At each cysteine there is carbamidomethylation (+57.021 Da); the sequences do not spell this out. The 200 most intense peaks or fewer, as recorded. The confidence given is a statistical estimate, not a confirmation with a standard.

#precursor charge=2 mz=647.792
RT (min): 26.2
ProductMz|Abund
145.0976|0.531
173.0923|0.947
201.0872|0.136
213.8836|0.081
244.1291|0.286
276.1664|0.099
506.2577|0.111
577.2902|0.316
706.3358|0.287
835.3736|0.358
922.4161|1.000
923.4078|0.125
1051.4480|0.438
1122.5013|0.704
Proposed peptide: TAAESEEATETR
Est. probability: 99%
Mods: none; Elemental formula: C50H83N15O25; Calculated monoisotopic mass: 1293.5685 Da; Matched intensity: 96%; Bond coverage: 8 of 11; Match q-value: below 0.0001
Matched peaks: [(145.0976, "a2"), (173.0923, "b2"), (201.0872, "int(AE)"), (244.1291, "b3"), (276.1664, "y2"), (506.2577, "y4"), (577.2902, "y5"), (706.3358, "y6"), (835.3736, "y7"), (922.4161, "y8"), (1051.4480, "y9"), (1122.5013, "y10")]

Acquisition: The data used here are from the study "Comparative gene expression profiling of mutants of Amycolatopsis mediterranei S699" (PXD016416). The sample derives from Amycolatopsis mediterranei S699. Conditions of this sample: material: cells. Proteins were digested with trypsin. MS used: Q Exactive.